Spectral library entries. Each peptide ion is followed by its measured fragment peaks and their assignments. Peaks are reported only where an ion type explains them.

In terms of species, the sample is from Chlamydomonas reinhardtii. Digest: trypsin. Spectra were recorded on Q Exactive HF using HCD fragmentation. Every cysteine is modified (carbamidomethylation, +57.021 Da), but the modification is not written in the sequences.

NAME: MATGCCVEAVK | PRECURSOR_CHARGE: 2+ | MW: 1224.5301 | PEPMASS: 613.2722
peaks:
175.090 (rel. 100) a2
104.053 (rel. 60) Imm-M
147.112 (rel. 59) y1
203.085 (rel. 54) b2
129.102 (rel. 49) y1-18
705.356 (rel. 35) y6
1023.452 (rel. 32) y9
922.404 (rel. 31) y8
130.086 (rel. 29) y1-17
446.257 (rel. 24) y4
133.043 (rel. 23) Imm-C(cam)
317.216 (rel. 22) y3
865.382 (rel. 20) y7
545.326 (rel. 16) y5
1094.478 (rel. 15) y10
P(correct): 99%

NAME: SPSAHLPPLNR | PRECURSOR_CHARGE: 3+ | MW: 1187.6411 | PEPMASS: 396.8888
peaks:
596.351 (rel. 100) y5
499.299 (rel. 88) y4
110.072 (rel. 78) Imm-H
175.119 (rel. 60) y1
298.679 (rel. 50) y5^2
185.092 (rel. 43) b2
296.135 (rel. 38) int SAH
157.097 (rel. 27) a2
393.186 (rel. 26) int PSAH
462.208 (rel. 18) b5-18
250.153 (rel. 16) y4^2
480.220 (rel. 15) b5
402.245 (rel. 13) y3
709.432 (rel. 12) y6
278.125 (rel. 12) int SAH-18
452.226 (rel. 11) a5
240.614 (rel. 10) b5^2
506.274 (rel. 9) int PSAHL
256.128 (rel. 8) int PSA
P(correct): 98%

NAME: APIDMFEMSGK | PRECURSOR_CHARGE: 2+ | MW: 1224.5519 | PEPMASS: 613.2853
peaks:
141.102 (rel. 100) a2
169.097 (rel. 95) b2
944.389 (rel. 84) y8
129.102 (rel. 51) y1-18
120.081 (rel. 50) Imm-F
326.171 (rel. 41) int PID
291.166 (rel. 37) y3
147.113 (rel. 33) y1
1057.474 (rel. 32) y9
551.250 (rel. 30) y5
698.321 (rel. 30) y6
204.134 (rel. 26) y2
829.360 (rel. 24) y7
422.206 (rel. 18) y4
577.761 (rel. 18) y10^2
130.087 (rel. 13) y1-17
P(correct): 99%

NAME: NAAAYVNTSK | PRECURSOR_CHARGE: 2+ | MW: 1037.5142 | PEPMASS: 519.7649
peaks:
158.092 (rel. 100) a2
186.087 (rel. 81) b2
782.404 (rel. 39) y7
257.124 (rel. 39) b3
853.440 (rel. 36) y8
449.236 (rel. 32) y4
711.367 (rel. 32) y6
548.305 (rel. 28) y5
240.097 (rel. 27) b3-17
136.076 (rel. 26) Imm-Y
129.102 (rel. 20) y1-18
335.193 (rel. 18) y3
147.113 (rel. 16) y1
306.143 (rel. 12) int AAY
234.145 (rel. 12) y2
169.062 (rel. 11) b2-17
214.119 (rel. 8) int AAA
130.086 (rel. 7) y1-17
229.130 (rel. 7) a3
P(correct): 99%